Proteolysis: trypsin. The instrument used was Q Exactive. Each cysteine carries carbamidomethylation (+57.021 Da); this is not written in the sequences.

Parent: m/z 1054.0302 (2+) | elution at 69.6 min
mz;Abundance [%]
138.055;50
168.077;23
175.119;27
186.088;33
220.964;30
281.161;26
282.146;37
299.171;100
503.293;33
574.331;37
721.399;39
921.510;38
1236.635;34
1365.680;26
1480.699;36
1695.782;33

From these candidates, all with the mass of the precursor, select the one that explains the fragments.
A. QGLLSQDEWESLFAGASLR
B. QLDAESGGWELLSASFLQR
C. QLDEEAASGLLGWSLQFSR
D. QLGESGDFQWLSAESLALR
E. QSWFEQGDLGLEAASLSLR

A, peptide QGLLSQDEWESLFAGASLR. Number of matched b and y ions: 11 for A, 3 for B, 1 for C, 2 for D and 1 for E.

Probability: 99%
Assigned peaks: 175.119 (y1) | 503.293 (y5) | 574.331 (y6) | 721.399 (y7) | 921.510 (y9) | 1236.635 (y11) | 1365.680 (y12) | 1480.699 (y13) | 1695.782 (y15) | 186.088 (b2) | 299.171 (b3) | 168.077 (b2-H2O) | 281.161 (b3-H2O) | 282.146 (b3-NH3)